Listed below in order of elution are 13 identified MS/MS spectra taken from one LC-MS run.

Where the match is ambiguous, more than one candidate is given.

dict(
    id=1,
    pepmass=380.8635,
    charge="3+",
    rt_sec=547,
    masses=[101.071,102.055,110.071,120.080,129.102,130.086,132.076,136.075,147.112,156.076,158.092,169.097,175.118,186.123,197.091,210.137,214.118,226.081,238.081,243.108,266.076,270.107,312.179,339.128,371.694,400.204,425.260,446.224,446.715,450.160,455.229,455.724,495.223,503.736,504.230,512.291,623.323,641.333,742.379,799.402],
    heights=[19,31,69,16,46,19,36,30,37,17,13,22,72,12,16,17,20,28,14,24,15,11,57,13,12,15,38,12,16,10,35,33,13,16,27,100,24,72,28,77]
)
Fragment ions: 175.118 (y1), 312.179 (y2), 425.260 (y3), 512.291 (y4), 641.333 (y5), 742.379 (y6), 371.694 (y6^2), 799.402 (y7), 400.204 (y7^2), 214.118 (b2), 158.092 (y1-NH3), 623.323 (y5-H2O), 455.229 (y8-H2O^2), 455.724 (y8-NH3^2), 197.091 (b2-NH3), 186.123 (a2), 243.108 (NQ internal), 101.071 (Imm-Q), 102.055 (Imm-E), 110.071 (Imm-H)
Proposed sequence: VNQGTESLHR, 99%

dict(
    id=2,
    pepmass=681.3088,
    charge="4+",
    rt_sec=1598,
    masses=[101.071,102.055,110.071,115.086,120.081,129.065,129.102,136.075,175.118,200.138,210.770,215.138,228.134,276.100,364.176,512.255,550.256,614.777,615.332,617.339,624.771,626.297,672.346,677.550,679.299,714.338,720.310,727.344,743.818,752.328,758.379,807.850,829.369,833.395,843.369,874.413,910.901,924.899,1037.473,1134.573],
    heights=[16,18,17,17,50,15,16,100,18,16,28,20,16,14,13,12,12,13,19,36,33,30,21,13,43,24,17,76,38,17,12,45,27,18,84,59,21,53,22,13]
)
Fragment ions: 175.118 (y1), 512.255 (y4), 626.297 (y5), 727.344 (y6), 364.176 (y6^2), 874.413 (y7), 1037.473 (y8), 714.338 (b6), 550.256 (b9^2), 614.777 (b10^2), 679.299 (b11^2), 743.818 (b12^2), 807.850 (b13^2), 843.369 (b14^2), 924.899 (b15^2), 101.071 (Imm-Q), 102.055 (Imm-E), 110.071 (Imm-H), 120.081 (Imm-F), 136.075 (Imm-Y)
Proposed sequence: AREELDNRDEEEQAYFTNEHAR, 99%

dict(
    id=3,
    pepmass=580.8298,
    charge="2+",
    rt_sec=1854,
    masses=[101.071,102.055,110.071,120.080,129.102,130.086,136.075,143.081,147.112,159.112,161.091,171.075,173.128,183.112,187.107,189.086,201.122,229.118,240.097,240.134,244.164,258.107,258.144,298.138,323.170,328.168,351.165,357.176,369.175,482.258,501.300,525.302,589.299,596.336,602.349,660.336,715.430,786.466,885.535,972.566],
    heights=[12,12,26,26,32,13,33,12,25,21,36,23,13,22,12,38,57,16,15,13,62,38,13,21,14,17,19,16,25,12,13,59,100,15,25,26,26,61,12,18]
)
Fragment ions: 147.112 (y1), 244.164 (y2), 501.300 (y5), 602.349 (y6), 715.430 (y7), 786.466 (y8), 885.535 (y9), 972.566 (y10), 189.086 (b2), 129.102 (y1-H2O), 130.086 (y1-NH3), 171.075 (b2-H2O), 258.107 (b3-H2O), 357.176 (b4-H2O), 161.091 (a2), 240.134 (SVA-H2O internal), 258.144 (SVA internal)
Proposed sequence: TSSVALTSAVPK, 99%

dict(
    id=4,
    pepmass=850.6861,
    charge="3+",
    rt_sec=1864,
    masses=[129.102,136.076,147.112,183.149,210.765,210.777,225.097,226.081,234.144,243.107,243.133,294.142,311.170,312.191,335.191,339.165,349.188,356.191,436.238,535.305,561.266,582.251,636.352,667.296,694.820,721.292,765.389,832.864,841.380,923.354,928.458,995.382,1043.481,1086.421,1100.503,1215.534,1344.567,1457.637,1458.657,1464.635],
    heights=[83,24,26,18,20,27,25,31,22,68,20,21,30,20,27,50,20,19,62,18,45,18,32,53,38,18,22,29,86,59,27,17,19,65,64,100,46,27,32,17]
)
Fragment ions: 147.112 (y1), 349.188 (y3), 561.266 (y5), 721.292 (y6), 923.354 (y8), 1086.421 (y9), 667.296 (b11^2), 1464.635 (b12), 995.382 (b16^2), 129.102 (y1-H2O), 312.191 (b3-NH3), 136.076 (Imm-Y)
Proposed sequence: KVTLKEDEC(+57.02)DDMYDSC(+57.02)PDMAK, 90%

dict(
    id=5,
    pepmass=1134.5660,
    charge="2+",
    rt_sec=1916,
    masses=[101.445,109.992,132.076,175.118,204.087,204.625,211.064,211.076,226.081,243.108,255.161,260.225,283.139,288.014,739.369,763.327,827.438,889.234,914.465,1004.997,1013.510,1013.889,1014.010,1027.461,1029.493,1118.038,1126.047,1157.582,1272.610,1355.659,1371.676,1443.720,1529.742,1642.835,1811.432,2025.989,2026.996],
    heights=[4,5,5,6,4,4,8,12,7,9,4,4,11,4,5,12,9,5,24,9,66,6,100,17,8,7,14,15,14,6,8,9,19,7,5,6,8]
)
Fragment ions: 175.118 (y1), 827.438 (y8), 914.465 (y9), 1029.493 (y10), 1157.582 (y11), 1272.610 (y12), 1371.676 (y13), 1529.742 (y15), 1642.835 (y16), 2025.989 (y20), 1013.510 (y20^2), 243.108 (b2), 739.369 (b7), 1004.997 (y20-NH3^2), 226.081 (b2-NH3), 1126.047 (p-NH3^2), 283.139 (QPG internal), 1014.010 (y20^2 M+1), 2026.996 (y20 M+1)
Proposed sequence: NQPGQTISAVDKDSPAEQGGLR, 90%

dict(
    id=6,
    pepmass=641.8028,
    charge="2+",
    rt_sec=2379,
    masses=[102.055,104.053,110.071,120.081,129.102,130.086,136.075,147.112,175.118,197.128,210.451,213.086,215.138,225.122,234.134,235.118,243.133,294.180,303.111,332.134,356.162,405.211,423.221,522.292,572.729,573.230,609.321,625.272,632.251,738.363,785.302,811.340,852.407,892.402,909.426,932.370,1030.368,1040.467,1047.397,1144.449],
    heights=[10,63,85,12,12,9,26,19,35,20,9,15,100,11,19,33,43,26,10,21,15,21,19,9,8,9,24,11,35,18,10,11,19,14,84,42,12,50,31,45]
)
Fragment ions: 147.112 (y1), 294.180 (y2), 423.221 (y3), 522.292 (y4), 609.321 (y5), 738.363 (y6), 852.407 (y7), 909.426 (y8), 1040.467 (y9), 243.133 (b2), 129.102 (y1-H2O), 130.086 (y1-NH3), 405.211 (y3-H2O), 892.402 (y8-NH3), 225.122 (b2-H2O), 356.162 (b3-H2O), 102.055 (a1), 215.138 (a2), 303.111 (MGN internal), 104.053 (Imm-M), 120.081 (Imm-F)
Proposed sequence: ELMGNESVEFK, 99%

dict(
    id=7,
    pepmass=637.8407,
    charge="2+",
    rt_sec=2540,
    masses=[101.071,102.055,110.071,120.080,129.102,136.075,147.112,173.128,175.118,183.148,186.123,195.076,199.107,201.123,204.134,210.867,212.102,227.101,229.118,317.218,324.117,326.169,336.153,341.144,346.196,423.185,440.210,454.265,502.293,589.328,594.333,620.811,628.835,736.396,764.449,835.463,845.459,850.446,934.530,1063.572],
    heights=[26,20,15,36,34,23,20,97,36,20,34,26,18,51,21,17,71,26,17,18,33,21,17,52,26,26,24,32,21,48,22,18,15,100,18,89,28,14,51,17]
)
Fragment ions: 147.112 (y1), 204.134 (y2), 317.218 (y3), 502.293 (y6), 589.328 (y7), 736.396 (y8), 835.463 (y9), 934.530 (y10), 1063.572 (y11), 212.102 (b2), 341.144 (b3), 440.210 (b4), 129.102 (y1-H2O), 186.123 (y2-H2O), 195.076 (b2-NH3), 324.117 (b3-NH3), 423.185 (b4-NH3), 628.835 (p-H2O^2), 199.107 (PE-CO internal), 201.123 (EV-CO internal), 227.101 (PE internal), 229.118 (EV internal), 326.169 (PEV internal), 102.055 (Imm-E), 120.080 (Imm-F)
Proposed sequence: NPEVVFSGGALGK, 99%

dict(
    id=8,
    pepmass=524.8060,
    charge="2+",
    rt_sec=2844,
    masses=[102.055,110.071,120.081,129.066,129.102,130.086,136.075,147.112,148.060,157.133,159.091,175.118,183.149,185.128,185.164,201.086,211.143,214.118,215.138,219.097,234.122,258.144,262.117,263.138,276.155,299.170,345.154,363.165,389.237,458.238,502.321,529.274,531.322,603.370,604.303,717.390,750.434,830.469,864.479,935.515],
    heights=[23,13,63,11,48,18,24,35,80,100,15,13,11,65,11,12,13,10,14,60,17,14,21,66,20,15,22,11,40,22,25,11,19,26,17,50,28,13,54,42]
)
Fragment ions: 147.112 (y1), 276.155 (y2), 389.237 (y3), 502.321 (y4), 603.370 (y5), 750.434 (y6), 864.479 (y7), 935.515 (y8), 185.128 (b2), 299.170 (b3), 129.102 (y1-H2O), 130.086 (y1-NH3), 258.144 (y2-H2O), 529.274 (b5-H2O), 157.133 (a2), 215.138 (TI internal), 234.122 (NF-CO internal), 262.117 (NF internal), 345.154 (NFT-H2O internal), 363.165 (NFT internal), 102.055 (Imm-E), 120.081 (Imm-F)
Proposed sequence: LANFTILEK, 99%

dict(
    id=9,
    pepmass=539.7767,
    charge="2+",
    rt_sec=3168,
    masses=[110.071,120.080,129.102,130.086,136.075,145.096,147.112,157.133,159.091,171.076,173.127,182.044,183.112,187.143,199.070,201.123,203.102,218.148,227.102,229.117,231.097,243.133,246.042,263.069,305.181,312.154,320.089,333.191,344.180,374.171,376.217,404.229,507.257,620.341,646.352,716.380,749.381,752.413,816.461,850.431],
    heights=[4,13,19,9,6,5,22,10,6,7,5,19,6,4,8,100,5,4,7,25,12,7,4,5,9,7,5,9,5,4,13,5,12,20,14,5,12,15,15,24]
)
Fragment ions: 147.112 (y1), 218.148 (y2), 305.181 (y3), 376.217 (y4), 507.257 (y5), 620.341 (y6), 749.381 (y7), 850.431 (y8), 229.117 (b2), 129.102 (y1-H2O), 130.086 (y1-NH3), 312.154 (b3-H2O), 201.123 (a2), 203.102 (TE-CO internal), 231.097 (TE internal), 243.133 (EL internal), 344.180 (LTE internal), 374.171 (ELM internal)
Proposed sequence: DLTELMASAK, 99%

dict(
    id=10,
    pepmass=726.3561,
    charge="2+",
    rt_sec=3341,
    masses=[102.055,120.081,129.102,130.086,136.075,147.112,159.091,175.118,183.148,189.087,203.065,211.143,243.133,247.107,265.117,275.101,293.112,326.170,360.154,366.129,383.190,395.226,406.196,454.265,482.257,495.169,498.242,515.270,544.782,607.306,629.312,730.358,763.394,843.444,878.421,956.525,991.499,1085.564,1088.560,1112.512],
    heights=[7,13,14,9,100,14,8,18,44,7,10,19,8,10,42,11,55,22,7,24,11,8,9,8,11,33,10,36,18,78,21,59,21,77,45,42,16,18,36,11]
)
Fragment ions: 147.112 (y1), 395.226 (y3), 607.306 (y5), 763.394 (y7), 878.421 (y8), 991.499 (y9), 1088.560 (y10), 544.782 (y10^2), 293.112 (b2), 129.102 (y1-H2O), 130.086 (y1-NH3), 275.101 (b2-H2O), 102.055 (a1), 265.117 (a2), 183.148 (PI-CO internal), 211.143 (PI internal), 326.170 (PID internal), 360.154 (PDF internal), 383.190 (PIDG internal), 482.257 (PIDGV internal), 120.081 (Imm-F), 136.075 (Imm-Y)
Proposed sequence: EYAPIDGVPDFTK, 99%

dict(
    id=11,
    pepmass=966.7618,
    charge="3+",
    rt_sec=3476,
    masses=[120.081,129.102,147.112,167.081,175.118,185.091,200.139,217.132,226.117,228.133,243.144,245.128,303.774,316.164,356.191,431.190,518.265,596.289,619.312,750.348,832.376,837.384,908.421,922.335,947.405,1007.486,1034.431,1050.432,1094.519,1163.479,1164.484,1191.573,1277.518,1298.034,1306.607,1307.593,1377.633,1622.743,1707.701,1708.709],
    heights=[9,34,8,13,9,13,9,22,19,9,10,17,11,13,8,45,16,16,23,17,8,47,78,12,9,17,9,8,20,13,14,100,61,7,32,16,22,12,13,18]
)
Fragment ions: 175.118 (y1), 518.265 (y5), 619.312 (y6), 750.348 (y7), 837.384 (y8), 908.421 (y9), 1007.486 (y10), 1094.519 (y11), 1191.573 (y12), 596.289 (y12^2), 1306.607 (y13), 1377.633 (y14), 356.191 (b3), 832.376 (b7), 947.405 (b8), 1034.431 (b9), 1163.479 (b10), 1277.518 (b11), 1707.701 (b15), 167.081 (PS-H2O internal), 185.091 (PS internal), 217.132 (PF-CO internal), 243.144 (NK internal), 245.128 (PF internal), 316.164 (PFA internal), 431.190 (PFAD internal), 120.081 (Imm-F), 1164.484 (b10 M+1), 1708.709 (b15 M+1)
Proposed sequence: (+42.01)-ANKPYTDDSENPFADPSVASMTSNAAR, 90%

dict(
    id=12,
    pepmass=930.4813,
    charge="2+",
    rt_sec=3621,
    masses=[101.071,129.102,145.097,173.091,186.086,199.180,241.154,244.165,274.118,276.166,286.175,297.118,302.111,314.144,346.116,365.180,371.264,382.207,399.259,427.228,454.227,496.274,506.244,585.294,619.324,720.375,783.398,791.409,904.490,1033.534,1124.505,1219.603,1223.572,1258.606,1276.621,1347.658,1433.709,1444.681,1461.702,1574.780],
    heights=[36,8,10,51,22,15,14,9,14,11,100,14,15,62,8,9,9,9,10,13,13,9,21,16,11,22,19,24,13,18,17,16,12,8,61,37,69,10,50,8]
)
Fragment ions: 506.244 (y4), 619.324 (y5), 720.375 (y6), 791.409 (y7), 904.490 (y8), 1033.534 (y9), 1219.603 (y11), 1276.621 (y12), 1347.658 (y13), 1461.702 (y14), 1574.780 (y15), 173.091 (b2), 286.175 (b3), 399.259 (b4), 129.102 (y1-H2O), 1258.606 (y12-H2O), 1444.681 (y14-NH3), 496.274 (b5-NH3), 145.097 (a2), 371.264 (a4)
Proposed sequence: TALINAGGEELATLTEEK, 99%
Probably co-isolated: ANQLPLVTEFSDETAPK (2+), giving 186.086 (b2), 244.165 (y2), 314.144 (b3), 427.228 (b4), 1124.505 (y10), 1223.572 (y11), 1433.709 (y13)

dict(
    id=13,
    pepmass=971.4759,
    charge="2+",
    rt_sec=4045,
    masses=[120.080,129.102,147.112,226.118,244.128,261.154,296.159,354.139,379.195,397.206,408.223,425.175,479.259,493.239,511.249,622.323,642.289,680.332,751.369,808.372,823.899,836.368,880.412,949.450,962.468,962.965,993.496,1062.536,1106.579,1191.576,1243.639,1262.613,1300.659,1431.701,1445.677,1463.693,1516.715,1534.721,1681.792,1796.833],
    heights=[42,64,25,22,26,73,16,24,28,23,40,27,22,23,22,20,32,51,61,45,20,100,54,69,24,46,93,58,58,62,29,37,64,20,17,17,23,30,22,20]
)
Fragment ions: 147.112 (y1), 261.154 (y2), 408.223 (y3), 479.259 (y4), 680.332 (y7), 751.369 (y8), 880.412 (y9), 993.496 (y10), 1106.579 (y11), 1243.639 (y12), 622.323 (y12^2), 1300.659 (y13), 1431.701 (y14), 823.899 (y16^2), 296.159 (b3), 397.206 (b4), 511.249 (b5), 642.289 (b6), 836.368 (b8), 949.450 (b9), 1062.536 (b10), 1191.576 (b11), 1262.613 (b12), 1463.693 (b15), 1534.721 (b16), 1681.792 (b17), 129.102 (y1-H2O), 244.128 (y2-NH3), 379.195 (b4-H2O), 493.239 (b5-H2O), 1445.677 (b15-H2O), 1516.715 (b16-H2O), 808.372 (a8), 962.468 (p-H2O^2), 962.965 (p-NH3^2), 120.080 (Imm-F)
Proposed sequence: (-17.03)-QALTNMGHILEAGGSAFNK, 99%

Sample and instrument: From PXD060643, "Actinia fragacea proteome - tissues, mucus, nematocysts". Taxon: Actinia fragacea. Conditions of this sample: extract: SDT buffer protein extract, trypsin digest. The digest was prepared with trypsin. MS instrument: Q Exactive HF.